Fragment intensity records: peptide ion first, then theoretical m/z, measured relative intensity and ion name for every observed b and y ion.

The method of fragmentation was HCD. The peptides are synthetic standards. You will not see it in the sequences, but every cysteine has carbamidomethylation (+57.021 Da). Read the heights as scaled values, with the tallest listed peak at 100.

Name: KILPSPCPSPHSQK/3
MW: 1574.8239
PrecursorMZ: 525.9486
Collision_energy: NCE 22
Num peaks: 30
147.113 7 y1
242.186 11 b2
298.661 8 y5^2+
318.708 11 b6^2+
355.270 37 b3
362.203 3 y3
390.704 43 y7^2+
398.723 17 b7^2+
452.323 1 b4
470.719 1 y8^2+
490.765 7 b9^2+
499.262 3 y4
519.245 50 y9^2+
539.355 45 b5
562.761 9 y10^2+
596.315 35 y5
607.821 5 b11^2+
611.288 95 y11^2+
636.408 9 b6
651.337 4 b12^2+
667.830 64 y12^2+
683.347 8 y6
715.366 7 b13^2+
724.372 22 y13^2+
780.400 100 y7
796.439 20 b7
940.431 5 y8
980.523 2 b9
1037.483 4 y9
1221.568 2 y11

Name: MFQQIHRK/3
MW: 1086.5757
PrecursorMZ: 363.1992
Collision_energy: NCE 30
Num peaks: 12
147.113 20 y1
220.640 7 y3^2+
277.182 7 y4^2+
303.214 33 y2
341.211 6 y5^2+
405.241 15 y6^2+
407.175 2 b3
440.273 100 y3
478.775 56 y7^2+
553.357 62 y4
681.415 93 y5
809.474 12 y6

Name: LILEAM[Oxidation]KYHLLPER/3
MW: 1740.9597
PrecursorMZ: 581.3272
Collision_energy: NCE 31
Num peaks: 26
175.119 7 y1
227.175 31 b2
304.162 1 y2
340.259 3 b3
382.724 3 y6^2+
401.214 25 y3
464.256 1 y7^2+
469.302 1 b4
514.298 13 y4
528.303 3 y8^2+
558.299 2 b9^2+
601.821 6 y9^2+
614.842 1 b10^2+
627.382 13 y5
637.340 30 y10^2+
701.861 29 y11^2+
758.403 100 y12^2+
764.441 12 y6
814.945 9 y13^2+
927.505 10 y7
978.533 1 b8
1055.600 4 y8
1115.592 5 b9
1202.635 1 y9
1228.676 1 b10
1273.672 1 y10

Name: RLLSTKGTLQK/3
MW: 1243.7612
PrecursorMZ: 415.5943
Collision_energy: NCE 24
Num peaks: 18
147.113 39 y1
270.192 7 b2
275.171 5 y2
337.713 15 y6^2+
350.229 3 b6^2+
378.740 8 b7^2+
383.277 23 b3
429.264 12 b8^2+
470.309 27 b4
485.806 30 b9^2+
489.303 10 y4
546.325 100 y5
549.835 27 b10^2+
571.356 76 b5
674.420 16 y6
699.451 8 b6
775.467 2 y7
862.499 2 y8

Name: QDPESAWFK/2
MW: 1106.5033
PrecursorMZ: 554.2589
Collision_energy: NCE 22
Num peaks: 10
147.113 9 y1
244.093 32 b2
294.181 10 y2
432.716 100 y7^2+
480.261 11 y3
551.298 8 y4
638.330 19 y5
767.372 5 y6
864.425 87 y7
979.452 3 y8

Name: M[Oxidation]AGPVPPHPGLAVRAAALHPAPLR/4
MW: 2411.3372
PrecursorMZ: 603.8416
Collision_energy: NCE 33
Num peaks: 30
175.119 3 y1
219.080 20 b2
276.101 6 b3
277.176 6 y5^2+
345.706 2 y6^2+
385.256 4 y3
437.767 1 y8^2+
456.293 1 y4
472.222 4 b5
537.326 7 y16^3+
553.346 15 y5
569.275 1 b6
583.013 14 y17^3+
615.364 6 y18^3+
647.715 100 y19^3+
671.907 1 y13^2+
690.405 1 y6
713.088 1 y21^3+
728.449 1 y14^2+
732.096 5 y22^3+
755.775 1 y23^3+
756.960 4 y15^2+
805.486 29 y16^2+
861.977 1 b18^2+
874.016 5 y17^2+
874.526 4 y8
922.542 7 y18^2+
930.507 1 b19^2+
971.068 11 y19^2+
1020.603 1 y20^2+

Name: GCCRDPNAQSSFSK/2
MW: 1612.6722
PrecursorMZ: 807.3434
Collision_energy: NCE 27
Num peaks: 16
234.145 60 y2
381.213 27 y3
466.179 24 b8^2+
468.245 30 y4
555.277 30 y5
649.218 100 b5
683.336 33 y6
690.775 22 b12^2+
734.291 24 b13^2+
860.314 22 b7
931.351 24 b8
965.469 87 y9
1059.409 32 b9
1146.442 26 b10
1380.542 35 b12
1467.574 34 b13

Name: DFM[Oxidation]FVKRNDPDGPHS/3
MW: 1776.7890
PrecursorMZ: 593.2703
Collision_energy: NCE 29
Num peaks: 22
106.050 15 y1
243.109 14 y2
263.103 15 b2
305.135 6 y6^2+
340.162 4 y3
397.183 32 y4
410.138 24 b3
470.739 3 b7^2+
497.720 6 y9^2+
527.761 11 b8^2+
557.206 6 b4
561.768 16 y10^2+
585.274 100 b9^2+
609.263 75 y6
611.302 15 y11^2+
633.800 4 b10^2+
684.836 43 y12^2+
691.314 19 b11^2+
719.825 18 b12^2+
758.354 22 y13^2+
768.351 8 b13^2+
836.880 4 b14^2+